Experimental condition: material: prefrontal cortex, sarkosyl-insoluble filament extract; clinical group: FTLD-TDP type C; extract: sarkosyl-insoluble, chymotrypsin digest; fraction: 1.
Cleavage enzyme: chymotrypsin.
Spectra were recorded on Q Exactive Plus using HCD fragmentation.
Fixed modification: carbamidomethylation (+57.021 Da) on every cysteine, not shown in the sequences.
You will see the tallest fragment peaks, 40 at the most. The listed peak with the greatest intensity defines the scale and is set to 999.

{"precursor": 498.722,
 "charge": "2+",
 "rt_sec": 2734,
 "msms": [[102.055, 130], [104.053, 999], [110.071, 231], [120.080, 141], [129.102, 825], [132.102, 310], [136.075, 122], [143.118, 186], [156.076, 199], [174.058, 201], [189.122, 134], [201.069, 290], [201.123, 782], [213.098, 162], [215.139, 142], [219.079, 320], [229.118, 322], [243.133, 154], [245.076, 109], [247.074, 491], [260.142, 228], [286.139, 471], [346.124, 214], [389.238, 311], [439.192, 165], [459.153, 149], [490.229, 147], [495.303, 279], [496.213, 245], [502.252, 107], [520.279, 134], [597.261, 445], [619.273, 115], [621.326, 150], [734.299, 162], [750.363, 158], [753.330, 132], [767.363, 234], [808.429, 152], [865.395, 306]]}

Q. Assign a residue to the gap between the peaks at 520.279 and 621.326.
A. The peaks are 101.047 apart, matching threonine (T) with residue mass 101.048.

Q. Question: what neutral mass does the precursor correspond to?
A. Applying (m/z − 1.00728) × 2 yields 995.429 Da.

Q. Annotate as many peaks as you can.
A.
| m/z | ion |
|---|---|
| 132.102 | y1 +L |
| 389.238 | y3 +KE |
| 520.279 | y4 +M |
| 621.326 | y5 +T |
| 750.363 | y6 +E |
| 865.395 | y7 +D |
| 247.074 | b2 +MD |
| 243.133 | y2-H2O |
| 459.153 | b4-H2O |
| 219.079 | a2 |
| 346.124 | internal DET |
| 490.229 | internal ETMK |
| 102.055 | imm E |
| 104.053 | imm M |

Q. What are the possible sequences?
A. MDETMKEL
Estimated confidence: 99%
Not ruled out: -